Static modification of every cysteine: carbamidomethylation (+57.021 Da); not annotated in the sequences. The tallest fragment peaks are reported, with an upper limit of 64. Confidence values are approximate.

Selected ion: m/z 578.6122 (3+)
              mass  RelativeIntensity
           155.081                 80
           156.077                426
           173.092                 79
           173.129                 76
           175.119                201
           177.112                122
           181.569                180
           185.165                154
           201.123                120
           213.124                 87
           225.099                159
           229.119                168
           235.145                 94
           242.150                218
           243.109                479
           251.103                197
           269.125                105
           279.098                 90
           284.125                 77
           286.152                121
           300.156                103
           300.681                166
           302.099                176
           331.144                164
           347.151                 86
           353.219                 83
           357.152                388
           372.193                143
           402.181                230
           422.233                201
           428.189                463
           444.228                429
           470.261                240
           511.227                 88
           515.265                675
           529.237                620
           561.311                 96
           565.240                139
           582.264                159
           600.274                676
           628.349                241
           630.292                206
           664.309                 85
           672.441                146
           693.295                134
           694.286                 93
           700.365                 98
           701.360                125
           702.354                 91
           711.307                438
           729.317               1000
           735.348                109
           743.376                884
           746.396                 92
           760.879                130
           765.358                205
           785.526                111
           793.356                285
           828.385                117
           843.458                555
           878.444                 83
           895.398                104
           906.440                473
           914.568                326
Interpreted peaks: 156.077 y1+ +H, 243.109 y2+ +S, 357.152 y3+ +N, 428.189 y4+ +A, 529.237 y5+ +T, 600.274 y6+ +A, 729.317 y7+ +E, 828.385 y8+ +V, 444.228 b3+ +ICK[Acetyl], 515.265 b4+ +A, 628.349 b5+ +I, 743.376 b6+ +D, 372.193 b6++, 906.440 b7+ +Y, 225.099 y2-H2O+, 511.227 y5-H2O+, 582.264 y6-H2O+, 711.307 y7-H2O+, 878.444 a7+, 155.081 internal AT-H2O, 173.092 internal AT, 201.123 internal ID-CO, 229.119 internal ID, 242.150 internal K[Acetyl]A, 251.103 internal DY-CO, 279.098 internal DY, 300.156 internal AID, 331.144 internal CK[Acetyl], 402.181 internal CK[Acetyl]A, 470.261 internal K[Acetyl]AID
Shortlist:
1. ICK[Acetyl]AIDYVEATANSH: 0.80
2. [Acetyl]-ICKAIDYVEATANSH: 0.20
The peaks do not settle the modification site.
Protein match: ATP-dependent 6-phosphofructokinase subunit beta (PFK2, P16862)
Species: Saccharomyces cerevisiae
Precursor neutral mass: 1732.815 Da

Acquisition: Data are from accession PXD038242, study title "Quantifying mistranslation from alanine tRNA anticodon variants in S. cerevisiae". The analysed material came from Saccharomyces cerevisiae. Conditions of this sample: material: cells; medium: medium lacking leucine and uracil. Digest: trypsin. The measurements used Orbitrap Eclipse as the mass spectrometer and HCD for fragmentation.